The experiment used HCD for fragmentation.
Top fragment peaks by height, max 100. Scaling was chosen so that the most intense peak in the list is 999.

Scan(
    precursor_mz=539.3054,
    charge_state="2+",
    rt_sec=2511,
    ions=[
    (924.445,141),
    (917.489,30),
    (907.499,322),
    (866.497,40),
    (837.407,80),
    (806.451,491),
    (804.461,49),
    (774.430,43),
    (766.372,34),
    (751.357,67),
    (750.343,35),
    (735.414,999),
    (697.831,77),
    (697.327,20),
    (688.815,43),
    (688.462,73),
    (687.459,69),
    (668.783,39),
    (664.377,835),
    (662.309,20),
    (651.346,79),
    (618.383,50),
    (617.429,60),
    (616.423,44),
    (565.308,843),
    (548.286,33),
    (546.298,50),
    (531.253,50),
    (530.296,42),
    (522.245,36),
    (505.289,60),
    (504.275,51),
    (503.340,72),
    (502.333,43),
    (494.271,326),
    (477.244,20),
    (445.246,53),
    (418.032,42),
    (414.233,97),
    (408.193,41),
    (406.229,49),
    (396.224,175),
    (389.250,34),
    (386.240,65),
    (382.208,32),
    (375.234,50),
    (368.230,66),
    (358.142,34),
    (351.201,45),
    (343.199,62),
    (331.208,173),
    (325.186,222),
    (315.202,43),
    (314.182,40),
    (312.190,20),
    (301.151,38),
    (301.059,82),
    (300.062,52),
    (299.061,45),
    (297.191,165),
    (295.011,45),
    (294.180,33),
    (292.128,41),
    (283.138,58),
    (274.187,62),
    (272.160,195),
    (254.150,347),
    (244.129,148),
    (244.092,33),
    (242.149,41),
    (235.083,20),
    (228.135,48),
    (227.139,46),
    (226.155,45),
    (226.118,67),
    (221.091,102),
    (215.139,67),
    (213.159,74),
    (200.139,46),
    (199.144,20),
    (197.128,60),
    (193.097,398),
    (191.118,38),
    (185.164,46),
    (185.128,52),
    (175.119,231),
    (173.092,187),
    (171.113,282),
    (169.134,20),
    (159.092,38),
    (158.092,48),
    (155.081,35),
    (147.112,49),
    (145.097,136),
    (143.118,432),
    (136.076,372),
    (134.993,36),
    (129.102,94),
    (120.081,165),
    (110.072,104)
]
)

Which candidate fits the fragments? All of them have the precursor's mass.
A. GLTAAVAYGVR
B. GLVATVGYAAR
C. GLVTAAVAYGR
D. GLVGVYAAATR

GLTAAVAYGVR, labeled A.

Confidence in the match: secure
Peaks accounted for: 136.076 imm(Y) | 143.118 a2 | 145.097 int TA-28 | 155.081 int TA-18 | 158.092 y1-17 | 171.113 b2 | 173.092 int TA | 175.119 y1 | 193.097 int YG-28 | 197.128 int LT-18 | 215.139 int LT | 221.091 int YG | 226.118 int TAA-18 | 242.149 int AAV | 244.129 int TAA | 254.150 b3-18 | 272.160 b3 | 274.187 y2 | 292.128 int AYG | 314.182 y3-17 | 315.202 a4 | 325.186 b4-18 | 331.208 y3 | 343.199 b4 | 386.240 a5 | 396.224 b5-18 | 414.233 b5 | 445.246 y9-18^2 | 477.244 y4-17 | 494.271 y4 | 530.296 precursor-18^2 | 548.286 y5-17 | 565.308 y5 | 664.377 y6 | 735.414 y7 | 806.451 y8 | 907.499 y9